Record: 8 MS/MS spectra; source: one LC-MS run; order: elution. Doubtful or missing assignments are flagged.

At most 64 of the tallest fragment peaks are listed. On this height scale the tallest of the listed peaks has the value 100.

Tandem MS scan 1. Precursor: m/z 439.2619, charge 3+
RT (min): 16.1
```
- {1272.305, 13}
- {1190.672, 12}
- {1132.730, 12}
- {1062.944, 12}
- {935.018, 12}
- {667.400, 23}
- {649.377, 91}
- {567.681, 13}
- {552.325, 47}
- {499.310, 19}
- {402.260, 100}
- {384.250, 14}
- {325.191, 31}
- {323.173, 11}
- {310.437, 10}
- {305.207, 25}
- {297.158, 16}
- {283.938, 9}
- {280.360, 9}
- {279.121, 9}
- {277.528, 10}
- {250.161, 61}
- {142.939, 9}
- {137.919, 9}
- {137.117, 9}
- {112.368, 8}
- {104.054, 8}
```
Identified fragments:
* 552.325 = y5
* 649.377 = y6
* 325.191 = y6^2
* 305.207 = b3
* 402.260 = b4
* 499.310 = b5
* 250.161 = b5^2
* 667.400 = b7
* 137.117 = y1-H2O
* 384.250 = b4-H2O
* 297.158 = int. PQA
* 323.173 = int. PPQ
Rank 1: K[Label:13C(6)15N(2)]PAPPPAPPQATK[Label:13C(6)15N(2)] [90%]

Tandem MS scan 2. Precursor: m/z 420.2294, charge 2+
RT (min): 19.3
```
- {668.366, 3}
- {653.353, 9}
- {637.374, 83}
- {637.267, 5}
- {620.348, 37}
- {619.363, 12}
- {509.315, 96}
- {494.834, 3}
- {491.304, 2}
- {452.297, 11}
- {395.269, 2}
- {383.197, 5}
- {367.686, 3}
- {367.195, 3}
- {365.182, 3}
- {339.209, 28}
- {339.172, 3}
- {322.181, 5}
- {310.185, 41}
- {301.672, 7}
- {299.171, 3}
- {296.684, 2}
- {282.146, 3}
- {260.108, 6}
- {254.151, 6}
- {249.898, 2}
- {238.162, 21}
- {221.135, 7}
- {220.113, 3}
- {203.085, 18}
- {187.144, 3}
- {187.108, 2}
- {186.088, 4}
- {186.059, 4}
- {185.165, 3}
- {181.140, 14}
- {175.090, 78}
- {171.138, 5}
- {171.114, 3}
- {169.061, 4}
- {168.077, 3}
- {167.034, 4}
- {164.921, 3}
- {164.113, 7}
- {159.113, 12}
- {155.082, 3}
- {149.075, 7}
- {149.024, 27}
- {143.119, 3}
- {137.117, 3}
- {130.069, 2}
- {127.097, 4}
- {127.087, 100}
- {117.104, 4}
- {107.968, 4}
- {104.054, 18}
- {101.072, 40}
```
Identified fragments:
* 181.140 = y1
* 238.162 = y2
* 339.209 = y3
* 452.297 = y4
* 509.315 = y5
* 637.374 = y6
* 203.085 = b2
* 164.113 = y1-NH3
* 221.135 = y2-NH3
* 322.181 = y3-NH3
* 491.304 = y5-H2O
* 619.363 = y6-H2O
* 620.348 = y6-NH3
* 310.185 = y6-H2O^2
* 175.090 = a2
* 143.119 = int. GL-CO
* 171.114 = int. GL
* 186.088 = int. QG
* 260.108 = int. MQ
* 299.171 = int. QGL
* 101.072 = imm Q
* 104.054 = imm M
Rank 1: AMQGLTGR[Label:13C(6)] [99%]

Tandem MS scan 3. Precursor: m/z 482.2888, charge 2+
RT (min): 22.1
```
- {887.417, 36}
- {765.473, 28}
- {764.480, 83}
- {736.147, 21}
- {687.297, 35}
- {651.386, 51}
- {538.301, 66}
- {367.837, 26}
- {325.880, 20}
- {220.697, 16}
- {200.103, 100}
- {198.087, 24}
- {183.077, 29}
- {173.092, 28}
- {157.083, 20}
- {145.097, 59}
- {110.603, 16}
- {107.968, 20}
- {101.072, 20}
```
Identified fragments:
* 538.301 = y4
* 651.386 = y5
* 764.480 = y6
* 200.103 = b2
* 183.077 = b2-NH3
* 101.072 = imm Q
Rank 1: AQLLQQTR[Label:13C(6)] [80%]

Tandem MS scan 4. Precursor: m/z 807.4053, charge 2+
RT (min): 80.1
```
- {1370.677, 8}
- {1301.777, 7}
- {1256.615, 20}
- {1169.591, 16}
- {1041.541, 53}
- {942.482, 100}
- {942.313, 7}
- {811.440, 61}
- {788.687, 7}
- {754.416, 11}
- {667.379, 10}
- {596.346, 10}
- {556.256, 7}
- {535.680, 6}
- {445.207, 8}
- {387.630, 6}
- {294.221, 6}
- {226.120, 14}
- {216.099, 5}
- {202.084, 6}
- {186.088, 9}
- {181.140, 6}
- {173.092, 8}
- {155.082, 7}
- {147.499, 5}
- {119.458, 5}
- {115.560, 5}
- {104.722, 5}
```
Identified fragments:
* 181.140 = y1
* 294.221 = y2
* 596.346 = y5
* 667.379 = y6
* 754.416 = y7
* 811.440 = y8
* 942.482 = y9
* 1041.541 = y10
* 1169.591 = y11
* 1256.615 = y12
* 1370.677 = y13
* 173.092 = b2
* 445.207 = b5
* 155.082 = b2-H2O
* 226.120 = b3-H2O
* 186.088 = int. AN
* 202.084 = int. NS
* 216.099 = int. SQ
Rank 1: ATANSQVMGSANSTLR[Label:13C(6)] [99%]

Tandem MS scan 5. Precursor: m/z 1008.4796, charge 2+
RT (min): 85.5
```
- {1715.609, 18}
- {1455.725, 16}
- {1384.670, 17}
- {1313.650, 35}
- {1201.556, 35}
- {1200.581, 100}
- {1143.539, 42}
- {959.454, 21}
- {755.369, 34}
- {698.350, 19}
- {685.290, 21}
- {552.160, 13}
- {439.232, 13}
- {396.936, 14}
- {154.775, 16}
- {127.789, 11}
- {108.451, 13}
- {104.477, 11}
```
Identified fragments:
* 698.350 = y8
* 755.369 = y9
* 959.454 = y11
* 1143.539 = y13
* 1200.581 = y14
* 1313.650 = y15
* 1384.670 = y16
* 1455.725 = y17
* 439.232 = y5-H2O
* 685.290 = b10-H2O
Rank 1: ASGSGGGSAALGPSGFGPSGGSGTK[Label:13C(6)15N(2)] [90%]

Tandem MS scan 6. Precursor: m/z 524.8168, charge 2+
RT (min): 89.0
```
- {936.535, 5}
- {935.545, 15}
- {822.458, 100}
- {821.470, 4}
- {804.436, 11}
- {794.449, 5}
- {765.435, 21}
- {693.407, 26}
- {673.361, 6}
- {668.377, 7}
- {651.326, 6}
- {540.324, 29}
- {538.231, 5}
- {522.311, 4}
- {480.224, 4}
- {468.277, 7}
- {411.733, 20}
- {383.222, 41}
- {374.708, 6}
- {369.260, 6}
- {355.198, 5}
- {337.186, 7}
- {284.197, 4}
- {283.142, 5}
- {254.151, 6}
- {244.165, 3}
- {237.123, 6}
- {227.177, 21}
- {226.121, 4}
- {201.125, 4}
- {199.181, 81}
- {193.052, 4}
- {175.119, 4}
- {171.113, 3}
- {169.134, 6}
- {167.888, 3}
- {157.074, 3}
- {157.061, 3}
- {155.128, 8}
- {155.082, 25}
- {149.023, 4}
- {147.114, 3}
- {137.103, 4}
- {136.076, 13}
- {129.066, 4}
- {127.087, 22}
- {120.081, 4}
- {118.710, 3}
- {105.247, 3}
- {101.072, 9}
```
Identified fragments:
* 155.128 = y1
* 369.260 = y3
* 540.324 = y5
* 668.377 = y6
* 765.435 = y7
* 383.222 = y7^2
* 822.458 = y8
* 411.733 = y8^2
* 935.545 = y9
* 468.277 = y9^2
* 227.177 = b2
* 284.197 = b3
* 522.311 = y5-H2O
* 374.708 = y7-NH3^2
* 199.181 = a2
* 127.087 = int. GP-CO
* 155.082 = int. GP
* 171.113 = int. LG
* 226.121 = int. PQ
* 283.142 = int. GPQ
* 101.072 = imm Q
Rank 1: ILGPQGNTIK[Label:13C(6)15N(2)] [99%]

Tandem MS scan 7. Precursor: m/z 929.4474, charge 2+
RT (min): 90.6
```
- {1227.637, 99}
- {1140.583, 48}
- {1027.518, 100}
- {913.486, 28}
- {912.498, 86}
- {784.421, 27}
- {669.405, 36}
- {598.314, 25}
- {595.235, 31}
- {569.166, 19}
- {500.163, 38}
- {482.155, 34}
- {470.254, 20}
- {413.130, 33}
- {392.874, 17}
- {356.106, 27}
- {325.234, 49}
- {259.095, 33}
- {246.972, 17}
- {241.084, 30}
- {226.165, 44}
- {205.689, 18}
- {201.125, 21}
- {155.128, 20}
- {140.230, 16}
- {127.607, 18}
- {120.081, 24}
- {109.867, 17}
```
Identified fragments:
* 155.128 = y1
* 226.165 = y2
* 325.234 = y3
* 669.405 = y7
* 912.498 = y10
* 1027.518 = y11
* 1227.637 = y13
* 259.095 = b2
* 241.084 = b2-H2O
* 356.106 = b3-H2O
* 413.130 = b4-H2O
* 500.163 = b5-H2O
* 201.125 = int. SL
Rank 1: EEDGSLSLDGADSTGVVAK[Label:13C(6)15N(2)] [99%]

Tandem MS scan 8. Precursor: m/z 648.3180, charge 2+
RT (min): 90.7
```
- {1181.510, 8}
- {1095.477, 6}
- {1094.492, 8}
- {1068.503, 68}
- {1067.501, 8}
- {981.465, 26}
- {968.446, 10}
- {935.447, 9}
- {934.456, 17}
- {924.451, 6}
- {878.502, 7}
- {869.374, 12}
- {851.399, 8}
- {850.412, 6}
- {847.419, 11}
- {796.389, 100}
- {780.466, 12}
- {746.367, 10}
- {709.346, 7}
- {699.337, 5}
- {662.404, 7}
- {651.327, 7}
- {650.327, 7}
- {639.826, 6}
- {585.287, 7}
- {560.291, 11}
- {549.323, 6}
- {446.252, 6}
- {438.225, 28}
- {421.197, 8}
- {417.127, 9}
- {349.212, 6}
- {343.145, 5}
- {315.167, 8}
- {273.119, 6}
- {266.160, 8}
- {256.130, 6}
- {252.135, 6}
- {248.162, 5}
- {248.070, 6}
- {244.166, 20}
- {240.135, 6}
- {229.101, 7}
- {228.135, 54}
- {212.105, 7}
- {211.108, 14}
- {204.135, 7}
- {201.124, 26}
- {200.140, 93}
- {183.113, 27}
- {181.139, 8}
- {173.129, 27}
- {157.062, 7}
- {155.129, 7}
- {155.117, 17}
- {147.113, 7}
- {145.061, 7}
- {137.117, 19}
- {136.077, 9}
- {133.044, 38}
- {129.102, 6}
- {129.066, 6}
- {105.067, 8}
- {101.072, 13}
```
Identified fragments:
* 181.139 = y1
* 438.225 = y3
* 585.287 = y4
* 699.337 = y5
* 796.389 = y6
* 924.451 = y7
* 981.465 = y8
* 1068.503 = y9
* 228.135 = b2
* 315.167 = b3
* 421.197 = y3-NH3
* 211.108 = b2-NH3
* 200.140 = a2
* 145.061 = int. SG
* 173.129 = int. LS-CO
* 183.113 = int. LS-H2O
* 201.124 = int. LS
* 212.105 = int. PN
* 273.119 = int. SGQ
* 101.072 = imm Q
* 133.044 = imm C(cam)
Rank 1: NLSGQPNFPC[Carbamidomethyl]R[Label:13C(6)] [99%]

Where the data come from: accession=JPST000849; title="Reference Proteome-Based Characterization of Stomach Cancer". The sample derives from Homo sapiens. Proteins were proteolysed with trypsin. Instrument used: Q Exactive. Fragmentation used: HCD.